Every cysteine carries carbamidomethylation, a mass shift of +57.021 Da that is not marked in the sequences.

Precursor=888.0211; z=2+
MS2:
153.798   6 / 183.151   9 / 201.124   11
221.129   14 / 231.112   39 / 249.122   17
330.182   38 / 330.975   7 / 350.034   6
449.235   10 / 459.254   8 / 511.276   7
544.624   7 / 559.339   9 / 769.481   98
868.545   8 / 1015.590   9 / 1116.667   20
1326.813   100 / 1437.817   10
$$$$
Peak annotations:
559.339 y5
769.481 y7 +PI
868.545 y8 +V
1116.667 y10 +TF
1326.813 y12 +PL
249.122 b2 +FT
449.235 b4 +VT
231.112 b2-H2O
330.182 b3-H2O
221.129 a2
201.124 int. TV
459.254 int. PLTF
Candidates, best first:
- FTVTPLTFVPIGLLEK 90%
Molecular formula: C87H139N17O22; Precursor error: -0.2 ppm; Explained intensity: 86%; Cleavages seen: 6 of 15; From protein: Radical SAM domain protein (NVIE_028400, A0A060HKS1)

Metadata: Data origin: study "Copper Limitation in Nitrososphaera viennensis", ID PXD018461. The analysed material came from Nitrososphaera viennensis EN76. The sample: strain: EN76; material: cells; treatment: copper limitation (TETA chelator); time: 13 days; extract: TRIzol protein extract. For digestion, trypsin was used. Run on Q Exactive Plus. Fragment peaks have been charge-reduced to 1+ wherever their charge could be determined.